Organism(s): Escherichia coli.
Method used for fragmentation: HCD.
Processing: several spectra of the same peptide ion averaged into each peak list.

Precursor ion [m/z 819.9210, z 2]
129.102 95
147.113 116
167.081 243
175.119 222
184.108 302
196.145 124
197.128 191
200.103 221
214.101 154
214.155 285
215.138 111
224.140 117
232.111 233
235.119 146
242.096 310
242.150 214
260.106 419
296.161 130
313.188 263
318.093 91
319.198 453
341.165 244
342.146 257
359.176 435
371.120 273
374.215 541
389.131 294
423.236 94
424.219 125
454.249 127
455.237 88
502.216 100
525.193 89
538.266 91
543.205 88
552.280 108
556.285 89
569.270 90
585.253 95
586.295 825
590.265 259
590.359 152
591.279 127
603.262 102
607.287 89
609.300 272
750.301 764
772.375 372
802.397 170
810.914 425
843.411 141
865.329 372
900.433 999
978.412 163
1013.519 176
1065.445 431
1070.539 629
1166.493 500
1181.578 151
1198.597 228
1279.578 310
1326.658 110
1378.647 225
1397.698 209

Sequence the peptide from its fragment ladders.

Precursor neutral mass is 1637.827 Da (m/z 819.9210, charge state 2+).

The y ladder begins at 19.018 (water plus a proton) and is read from the C-terminus:
y1 175.119: +156.101 = R
y3 374.215: +199.096 = tentatively A + Q, order unknown
y5 586.295: +212.080 = tentatively D + P, order unknown
y6 772.375: +186.080 = W
y7 843.411: +71.036 = A
y8 900.433: +57.022 = G
y9 1013.519: +113.086 = L/I
y10 1070.539: +57.020 = G
y11 1198.597: +128.058 = Q
y12 1326.658: +128.061 = Q
y13 1397.698: +71.040 = A
MH+ - last y ion: 241.14 = tentatively L/I + Q, order unknown

Stepping through the b ions from the N-terminus, beginning from a proton (1.007):
b2 242.150: +241.143 = tentatively L/I + Q, order unknown
b3 313.188: +71.038 = A

What the steps support is [241.143 Da]AQQGLGAW[212.080 Da][199.096 Da]R; they leave the rest open. L is written for L/I.

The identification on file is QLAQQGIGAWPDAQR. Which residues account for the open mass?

QL accounts for the 241.143 gap (calc. 241.143).
PD accounts for the 212.080 gap (calc. 212.080).
AQ accounts for the 199.096 gap (calc. 199.096).
The peptide's calculated mass is 1637.827 Da.

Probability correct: 99%
Matched peaks: y1 175.119 | y3 374.215 | y5 586.295 | y6 772.375 | y7 843.411 | y8 900.433 | y9 1013.519 | y10 1070.539 | y11 1198.597 | y12 1326.658 | y13 1397.698 | b2 242.150 | b3 313.188 | y5-NH3 569.270 | y11-NH3 1181.578 | b2-H2O 224.140 | b3-NH3 296.161 | b4-H2O 423.236 | b4-NH3 424.219 | b5-NH3 552.280 | b6-NH3 609.300 | a2 214.155 | precursor-H2O++ 810.914 | AQ internal 200.103